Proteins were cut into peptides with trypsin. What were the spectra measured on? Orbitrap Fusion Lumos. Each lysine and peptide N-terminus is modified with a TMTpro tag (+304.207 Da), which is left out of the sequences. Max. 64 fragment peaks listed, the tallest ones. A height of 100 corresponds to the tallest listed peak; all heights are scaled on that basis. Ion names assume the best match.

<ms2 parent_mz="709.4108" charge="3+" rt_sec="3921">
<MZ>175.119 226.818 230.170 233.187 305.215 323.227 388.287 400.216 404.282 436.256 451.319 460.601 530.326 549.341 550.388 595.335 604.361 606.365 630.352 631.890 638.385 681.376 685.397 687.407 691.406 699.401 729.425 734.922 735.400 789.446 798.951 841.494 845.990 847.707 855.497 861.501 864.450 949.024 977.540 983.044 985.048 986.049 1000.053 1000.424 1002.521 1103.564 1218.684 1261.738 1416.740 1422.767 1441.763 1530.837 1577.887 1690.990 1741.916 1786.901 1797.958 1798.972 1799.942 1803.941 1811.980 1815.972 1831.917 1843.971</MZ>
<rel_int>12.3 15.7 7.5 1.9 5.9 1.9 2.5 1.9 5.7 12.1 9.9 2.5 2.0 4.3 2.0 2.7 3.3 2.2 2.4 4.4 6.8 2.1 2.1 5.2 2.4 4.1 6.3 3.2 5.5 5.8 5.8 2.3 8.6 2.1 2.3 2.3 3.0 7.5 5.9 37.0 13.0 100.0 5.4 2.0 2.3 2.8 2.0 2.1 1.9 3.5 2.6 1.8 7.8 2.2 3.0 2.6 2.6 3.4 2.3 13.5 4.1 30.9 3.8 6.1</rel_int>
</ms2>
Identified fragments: 175.12 (y1 +R), 530.33 (y4 +ILE), 729.43 (y6 +AQ), 631.89 (y8(2+) +TK), 1577.89 (y11 +GEE), 789.45 (y11(2+)), 1690.99 (y12 +I), 845.99 (y12(2+)), 436.26 (b1 +M), 549.34 (b2 +I), 606.37 (b3 +G), 735.40 (b4 +E), 864.45 (b5 +E), 699.40 (b7(2+) +TK), 734.92 (b8(2+) +A), 798.95 (b9(2+) +Q), 855.50 (b10(2+) +I), 400.22 (y3-NH3), 687.41 (y9-H2O(2+)), 305.22 (intact tag)
Proposed sequence: MIGEETKAQILER (prob. 99%)
Modifications: only the fixed ones
Formula: C80[13C]14H162N20[15N]4O28S
Precursor error: +2.0 ppm
Intensity explained: 24%
Residues whose order the peaks leave open: T6-K7, L11-E12